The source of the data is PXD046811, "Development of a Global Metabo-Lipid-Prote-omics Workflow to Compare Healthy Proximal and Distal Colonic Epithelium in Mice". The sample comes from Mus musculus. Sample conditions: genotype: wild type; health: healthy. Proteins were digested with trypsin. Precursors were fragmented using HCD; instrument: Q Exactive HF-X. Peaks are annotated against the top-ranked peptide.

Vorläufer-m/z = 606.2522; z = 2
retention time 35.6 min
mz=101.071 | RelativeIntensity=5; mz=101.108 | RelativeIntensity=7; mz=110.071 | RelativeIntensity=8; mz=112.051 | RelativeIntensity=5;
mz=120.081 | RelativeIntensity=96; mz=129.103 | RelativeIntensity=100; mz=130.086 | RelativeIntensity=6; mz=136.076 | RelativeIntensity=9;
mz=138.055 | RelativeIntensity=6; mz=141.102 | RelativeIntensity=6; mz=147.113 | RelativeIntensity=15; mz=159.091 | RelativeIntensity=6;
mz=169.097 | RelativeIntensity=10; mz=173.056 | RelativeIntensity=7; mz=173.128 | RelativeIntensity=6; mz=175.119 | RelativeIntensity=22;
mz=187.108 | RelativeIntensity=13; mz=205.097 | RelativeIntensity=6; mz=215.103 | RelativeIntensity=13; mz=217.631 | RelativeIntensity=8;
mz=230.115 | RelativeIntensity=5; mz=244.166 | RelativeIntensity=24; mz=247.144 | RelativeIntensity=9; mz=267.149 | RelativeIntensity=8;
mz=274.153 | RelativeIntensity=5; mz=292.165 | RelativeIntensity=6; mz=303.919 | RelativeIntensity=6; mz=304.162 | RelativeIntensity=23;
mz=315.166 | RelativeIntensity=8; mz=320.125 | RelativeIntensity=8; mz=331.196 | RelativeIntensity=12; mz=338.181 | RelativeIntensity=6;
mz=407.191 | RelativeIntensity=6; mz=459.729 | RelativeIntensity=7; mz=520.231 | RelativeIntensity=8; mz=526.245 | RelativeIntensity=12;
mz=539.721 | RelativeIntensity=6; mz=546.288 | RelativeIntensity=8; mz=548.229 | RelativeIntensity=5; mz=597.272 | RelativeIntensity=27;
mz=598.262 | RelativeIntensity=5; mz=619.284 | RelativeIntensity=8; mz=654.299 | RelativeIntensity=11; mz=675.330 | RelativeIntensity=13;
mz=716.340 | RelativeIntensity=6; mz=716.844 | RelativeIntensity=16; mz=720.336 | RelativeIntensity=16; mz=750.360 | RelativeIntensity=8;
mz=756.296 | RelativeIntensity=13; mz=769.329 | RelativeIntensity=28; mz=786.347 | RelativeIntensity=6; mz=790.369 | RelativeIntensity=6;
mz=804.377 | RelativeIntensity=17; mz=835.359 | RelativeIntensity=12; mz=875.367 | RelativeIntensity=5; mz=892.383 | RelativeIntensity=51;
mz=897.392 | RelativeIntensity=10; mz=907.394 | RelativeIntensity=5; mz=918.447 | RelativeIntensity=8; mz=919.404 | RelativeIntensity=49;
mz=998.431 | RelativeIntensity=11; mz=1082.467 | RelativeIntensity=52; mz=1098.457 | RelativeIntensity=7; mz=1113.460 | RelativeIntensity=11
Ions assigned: 101.071 is immonium Q, 101.108 is immonium K, 120.081 is immonium F, 129.103 is y1-H2O, 130.086 is y1-NH3, 147.113 is y1, 173.056 is b2, 244.166 is y2, 320.125 is b3, 331.196 is y3, 520.231 is y9++, 619.284 is y5, 720.336 is y6, 835.359 is y7, 875.367 is y8-NH3, 892.383 is y8
Possible sequences:
- DGFGDTC[+57.0215]QSPK [firm, 99%]
Mods: carbamidomethylation on C7
Molecular formula: C49H74N14O20S
Bond coverage: 8 of 10
Source protein: RIKEN cDNA 2900026A02 gene (2900026A02Rik, A0A1B0GR85)
Location: 815-825
Species: Mus musculus
Neutral mass: 1210.490 Da
Order not fixed by the main ion series: D1-G2, C7-Q8
Probably co-isolated: KYDEELEER, 2+, precursor 605.78. Ions: 175.119 is y1, 292.165 is b2, 304.162 is y2, 407.191 is b3, 546.288 is y4, 675.330 is y5, 804.377 is y6, 919.404 is y7, 1082.467 is y8